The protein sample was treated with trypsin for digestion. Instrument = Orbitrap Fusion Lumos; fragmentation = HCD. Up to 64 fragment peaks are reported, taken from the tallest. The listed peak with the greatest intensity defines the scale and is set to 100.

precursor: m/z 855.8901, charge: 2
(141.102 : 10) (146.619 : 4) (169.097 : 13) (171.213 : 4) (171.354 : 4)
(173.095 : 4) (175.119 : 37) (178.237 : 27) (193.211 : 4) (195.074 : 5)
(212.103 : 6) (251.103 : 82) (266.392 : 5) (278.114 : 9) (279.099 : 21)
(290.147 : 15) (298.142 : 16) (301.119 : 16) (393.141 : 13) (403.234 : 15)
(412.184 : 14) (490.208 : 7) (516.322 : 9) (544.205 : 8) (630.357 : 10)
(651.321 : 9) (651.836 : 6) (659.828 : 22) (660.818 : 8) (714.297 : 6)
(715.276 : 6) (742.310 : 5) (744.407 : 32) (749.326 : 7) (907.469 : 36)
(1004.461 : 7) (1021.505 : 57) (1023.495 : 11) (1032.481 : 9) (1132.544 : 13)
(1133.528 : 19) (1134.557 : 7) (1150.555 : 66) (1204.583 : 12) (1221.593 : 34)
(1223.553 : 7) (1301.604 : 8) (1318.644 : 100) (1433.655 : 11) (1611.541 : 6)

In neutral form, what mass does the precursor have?
A neutral mass of 1709.766 Da follows from (m/z − 1.00728) × 2.

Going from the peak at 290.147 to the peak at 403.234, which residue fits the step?
The peaks are 113.087 apart, matching leucine or isoleucine (L/I) with residue mass 113.084.

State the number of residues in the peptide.
The peptide has 14 residues.

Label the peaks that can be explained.
1318.644,y11
251.103,a2
1150.555,y9
1021.505,y8
175.119,y1
907.469,y7
1221.593,y10
744.407,y6
659.828,y11++
279.099,b2
1133.528,y9-NH3
298.142,int(PAE)
290.147,y2
403.234,y3
412.184,int(NPAE)
169.097,int(PA)
393.141,b3
1132.544,y9-H2O
1204.583,y10-NH3
630.357,y5
141.102,int(PA-CO)
278.114,int(YN)
516.322,y4
651.321,y11-NH3++
544.205,b5-NH3
1301.604,y11-NH3
212.103,int(NP)

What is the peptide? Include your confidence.
DYNPAENYNNLLDR
P(correct): 0.99

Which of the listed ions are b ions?
b2 and b3.

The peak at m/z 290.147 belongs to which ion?
The peak at m/z 290.147 is y2: the last 2 residues (DR), charge 1+.